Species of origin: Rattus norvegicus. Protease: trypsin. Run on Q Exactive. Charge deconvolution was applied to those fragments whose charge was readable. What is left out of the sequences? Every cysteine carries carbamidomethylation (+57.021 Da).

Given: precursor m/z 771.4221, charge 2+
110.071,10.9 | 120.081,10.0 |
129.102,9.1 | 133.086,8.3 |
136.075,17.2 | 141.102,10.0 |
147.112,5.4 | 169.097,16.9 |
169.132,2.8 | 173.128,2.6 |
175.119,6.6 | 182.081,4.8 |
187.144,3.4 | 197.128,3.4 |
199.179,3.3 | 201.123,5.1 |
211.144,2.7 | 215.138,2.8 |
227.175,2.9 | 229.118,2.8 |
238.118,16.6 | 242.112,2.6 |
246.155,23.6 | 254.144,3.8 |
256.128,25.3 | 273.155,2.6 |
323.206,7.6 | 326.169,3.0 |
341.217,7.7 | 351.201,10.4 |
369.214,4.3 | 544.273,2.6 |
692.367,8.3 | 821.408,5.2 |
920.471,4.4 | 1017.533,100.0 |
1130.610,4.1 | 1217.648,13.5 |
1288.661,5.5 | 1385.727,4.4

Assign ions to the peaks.
y1 +R = 175.119, y2 +A = 246.155, y6 = 692.367, y7 +E = 821.408, y8 +V = 920.471, y9 +P = 1017.533, y10 +L = 1130.610, y11 +S = 1217.648, y12 +A = 1288.661, y13 +P = 1385.727, b3 +GVP = 254.144, a2 = 129.102, int. PA-CO = 141.102, int. PA = 169.097, int. VP-CO = 169.132, int. SL-CO = 173.128, int. VP = 197.128, int. SL = 201.123, int. LP = 211.144, int. VE = 229.118, int. PAS-H2O = 238.118, int. PAS = 256.128, int. PVE = 326.169, int. PVEFA = 544.273, Imm-F = 120.081

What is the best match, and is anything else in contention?
- GVPASLPVEFAIDAR 99%

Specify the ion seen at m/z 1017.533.
The ion at m/z 1017.533 is y9, corresponding to the last 9 residues (PVEFAIDAR), charge 1+.